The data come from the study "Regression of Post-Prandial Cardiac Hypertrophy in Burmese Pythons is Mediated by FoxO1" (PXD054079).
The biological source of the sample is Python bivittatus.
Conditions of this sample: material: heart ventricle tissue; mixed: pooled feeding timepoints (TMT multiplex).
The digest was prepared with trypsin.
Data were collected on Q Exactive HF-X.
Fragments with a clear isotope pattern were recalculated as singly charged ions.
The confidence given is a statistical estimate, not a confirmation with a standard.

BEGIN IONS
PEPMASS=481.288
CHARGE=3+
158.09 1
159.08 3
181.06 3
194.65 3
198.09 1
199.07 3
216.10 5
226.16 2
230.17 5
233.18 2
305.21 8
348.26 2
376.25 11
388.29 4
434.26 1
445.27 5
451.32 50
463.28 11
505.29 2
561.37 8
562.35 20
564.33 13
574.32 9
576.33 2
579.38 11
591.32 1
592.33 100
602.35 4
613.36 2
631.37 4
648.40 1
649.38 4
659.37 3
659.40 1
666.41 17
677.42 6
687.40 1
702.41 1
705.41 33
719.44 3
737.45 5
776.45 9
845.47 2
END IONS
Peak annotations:
159.08 int AS
198.09 int SQ-18
216.10 int SQ
226.16 y1^2
305.21 intact tag
348.26 a1
376.25 b1
445.27 b2-18
451.32 y1
463.28 b2
561.37 y2-18
562.35 y2-17
564.33 a3
574.32 b3-18
579.38 y2
592.33 b3
648.40 y3-18
649.38 y3-17
666.41 y3
677.42 a4
687.40 b4-18
705.41 b4
719.44 y4-18
737.45 y4
776.45 b5
845.47 b6-18
Interpretation: (tmtpro)-ASEIASQK(tmtpro)
Certainty: 0.99
Also possible: none in contention
Modifications: a TMTpro tag on the N-terminus and a TMTpro tag on K8; Theoretical neutral mass: 1440.8433 Da; Backbone bonds with an ion: 7 of 7; Protein: Nebulette isoform X1 (NEBL, A0A9F2NVJ8); Measured neutral mass: 1440.842 Da